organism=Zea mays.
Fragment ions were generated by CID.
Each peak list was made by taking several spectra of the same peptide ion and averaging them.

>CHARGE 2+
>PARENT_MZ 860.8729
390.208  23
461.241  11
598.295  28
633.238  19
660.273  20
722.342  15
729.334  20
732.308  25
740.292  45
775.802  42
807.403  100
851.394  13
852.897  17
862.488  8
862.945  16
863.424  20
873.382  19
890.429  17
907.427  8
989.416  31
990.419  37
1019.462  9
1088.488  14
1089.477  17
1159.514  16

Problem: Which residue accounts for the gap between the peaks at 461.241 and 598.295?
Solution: They sit 137.054 apart, and that matches histidine (H) (residue mass 137.059).

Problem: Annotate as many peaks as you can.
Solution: 390.208: y4, 461.241: y5 +A, 598.295: y6 +H, 729.334: y7 +M, 989.416: y9 +EM, 1088.488: y10 +V, 1159.514: y11 +A, 660.273: y12^2 +C(cam), 740.292: y13^2 +C(cam), 775.802: y14^2 +A, 633.238: b6, 732.308: b7 +V, 990.419: y9 M+1, 1089.477: y10 M+1

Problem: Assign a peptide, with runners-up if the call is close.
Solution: GLAC(cam)C(cam)AVEMMHAGASR
Est. probability: 99%